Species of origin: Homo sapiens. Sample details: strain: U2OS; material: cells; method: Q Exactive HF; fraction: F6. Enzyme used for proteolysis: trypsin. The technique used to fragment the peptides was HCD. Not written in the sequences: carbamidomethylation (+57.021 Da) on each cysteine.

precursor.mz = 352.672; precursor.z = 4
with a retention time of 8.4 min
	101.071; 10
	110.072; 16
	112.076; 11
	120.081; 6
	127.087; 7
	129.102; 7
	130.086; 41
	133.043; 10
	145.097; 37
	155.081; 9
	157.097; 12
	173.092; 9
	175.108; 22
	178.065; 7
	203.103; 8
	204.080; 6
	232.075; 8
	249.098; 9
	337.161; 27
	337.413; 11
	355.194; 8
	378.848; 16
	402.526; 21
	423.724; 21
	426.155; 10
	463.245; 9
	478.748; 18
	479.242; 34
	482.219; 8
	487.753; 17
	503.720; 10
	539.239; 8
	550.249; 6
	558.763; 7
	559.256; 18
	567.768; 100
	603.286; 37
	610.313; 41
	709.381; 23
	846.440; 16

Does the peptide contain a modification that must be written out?
No, nothing to report.

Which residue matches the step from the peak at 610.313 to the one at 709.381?
The match is valine (V): gap 99.068, residue mass 99.068.

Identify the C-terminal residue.
Lysine, i.e. K.

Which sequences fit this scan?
{"TTACQHVFCRK": 0.99}

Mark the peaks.
y(8)^2+ = 567.768, y(4) = 610.313, y(1)-NH3 = 130.086, TA-CO internal = 145.097, y(9)^2+ = 603.286, y(7)-NH3^2+ = 479.242, y(5) = 709.381, a(2) = 175.108, y(6)^2+ = 423.724, y(9)^3+ = 402.526, y(8)-NH3^2+ = 559.256, y(7)^2+ = 487.753, Imm-H = 110.072, y(6) = 846.440, y(8)^3+ = 378.848, CQH internal = 426.155, Imm-Q = 101.071, Imm-C(cam) = 133.043, TA internal = 173.092, y(3) = 463.245, TA-H2O internal = 155.081, y(5)^2+ = 355.194, b(2) = 203.103, AC internal = 232.075, y(1)-H2O = 129.102, Imm-F = 120.081, AC-CO internal = 204.080

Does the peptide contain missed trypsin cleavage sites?
The chain stayed uncut after R10, which makes 1.